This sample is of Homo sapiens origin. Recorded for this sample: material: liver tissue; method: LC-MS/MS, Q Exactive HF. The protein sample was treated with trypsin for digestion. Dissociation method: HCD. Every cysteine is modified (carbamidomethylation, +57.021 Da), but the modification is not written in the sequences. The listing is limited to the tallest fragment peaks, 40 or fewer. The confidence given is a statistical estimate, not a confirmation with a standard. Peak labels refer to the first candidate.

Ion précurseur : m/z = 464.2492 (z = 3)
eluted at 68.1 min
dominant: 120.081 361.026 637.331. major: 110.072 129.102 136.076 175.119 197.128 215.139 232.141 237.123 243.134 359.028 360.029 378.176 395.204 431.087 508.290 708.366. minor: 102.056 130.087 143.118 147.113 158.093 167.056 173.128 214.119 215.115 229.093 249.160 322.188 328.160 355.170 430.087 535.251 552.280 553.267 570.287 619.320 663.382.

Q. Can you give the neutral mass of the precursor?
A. The neutral mass is 1389.726 Da, from (m/z − 1.00728) × 3.

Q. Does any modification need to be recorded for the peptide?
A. No modifications to list.

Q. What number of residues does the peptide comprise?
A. 12 residues in total.

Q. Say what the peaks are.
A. 175.119: y1 +R | 232.141: y2 +G | 395.204: y3 +Y | 508.290: y4 +I | 637.331: y5 +E | 708.366: y6 +A | 243.134: b2 +EL | 570.287: b5 +VNN | 158.093: y1-NH3 | 215.115: y2-NH3 | 378.176: y3-NH3 | 619.320: y5-H2O | 552.280: b5-H2O | 553.267: b5-NH3 | 102.056: a1 | 215.139: a2 | 214.119: VN internal | 229.093: NN internal | 328.160: VNN internal | 136.076: immonium Y

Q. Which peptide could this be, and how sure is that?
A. ELVNNLAEIYGR
Match probability: 99%

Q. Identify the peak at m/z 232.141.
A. m/z 232.141, ion y2, the last 2 residues (GR), charge 1+.

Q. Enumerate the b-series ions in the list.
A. b2 and b5.